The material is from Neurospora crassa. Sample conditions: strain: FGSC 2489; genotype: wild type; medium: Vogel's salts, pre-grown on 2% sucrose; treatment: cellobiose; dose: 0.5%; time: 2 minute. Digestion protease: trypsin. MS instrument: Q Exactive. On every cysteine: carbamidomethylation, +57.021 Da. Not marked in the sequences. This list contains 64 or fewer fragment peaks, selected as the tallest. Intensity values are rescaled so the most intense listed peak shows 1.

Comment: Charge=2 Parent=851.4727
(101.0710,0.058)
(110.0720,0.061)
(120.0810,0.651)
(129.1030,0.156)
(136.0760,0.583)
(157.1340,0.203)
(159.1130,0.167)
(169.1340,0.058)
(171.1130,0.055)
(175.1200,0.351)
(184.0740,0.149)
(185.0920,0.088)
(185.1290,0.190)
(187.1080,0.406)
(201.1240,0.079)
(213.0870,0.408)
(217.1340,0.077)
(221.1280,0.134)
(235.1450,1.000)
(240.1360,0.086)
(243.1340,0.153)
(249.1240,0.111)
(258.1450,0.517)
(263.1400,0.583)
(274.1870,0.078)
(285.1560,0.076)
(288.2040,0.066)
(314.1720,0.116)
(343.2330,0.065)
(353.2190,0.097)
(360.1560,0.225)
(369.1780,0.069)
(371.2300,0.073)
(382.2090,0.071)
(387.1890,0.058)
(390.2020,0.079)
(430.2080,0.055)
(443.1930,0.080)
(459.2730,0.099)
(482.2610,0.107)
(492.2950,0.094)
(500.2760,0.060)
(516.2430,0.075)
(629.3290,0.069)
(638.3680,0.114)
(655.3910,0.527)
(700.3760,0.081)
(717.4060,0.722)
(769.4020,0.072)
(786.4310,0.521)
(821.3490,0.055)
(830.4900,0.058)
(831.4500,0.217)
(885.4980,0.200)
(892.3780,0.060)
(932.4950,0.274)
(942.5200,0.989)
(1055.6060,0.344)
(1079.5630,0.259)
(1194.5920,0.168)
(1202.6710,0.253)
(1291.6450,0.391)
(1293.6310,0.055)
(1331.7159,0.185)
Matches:
1. SVAIEFLGVMPVGQVR: 99%
Modifications: none
Chemical formula: C77H128N20O21S
Monoisotopic mass: 1700.9284 Da
Mass error: +1.5 ppm
Share of listed intensity explained: 52%
Bond coverage: 12 of 15
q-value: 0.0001
Organism: Neurospora crassa
Measured neutral mass: 1700.931 Da
Peak assignments: 101.07 is Imm-Q | 120.08 is Imm-F | 157.13 is internal AI-CO | 159.11 is a2+ | 171.11 is internal VA | 175.12 is y1+ | 185.13 is internal AI | 187.11 is b2+ | 240.14 is b3-H2O+ | 243.13 is internal IE | 258.15 is b3+ | 274.19 is y2+ | 285.16 is internal VGQ | 314.17 is internal AIE | 343.23 is a4+ | 353.22 is b4-H2O+ | 371.23 is b4+ | 382.21 is internal PVGQ | 390.20 is internal IEF | 459.27 is y4+ | 482.26 is b5-H2O+ | 500.28 is b5+ | 629.33 is b6-H2O+ | 638.37 is y6-NH3+ | 655.39 is y6+ | 769.40 is y7-NH3+ | 786.43 is y7+ | 885.50 is y8+ | 942.52 is y9+ | 1055.61 is y10+ | 1202.67 is y11+ | 1331.72 is y12+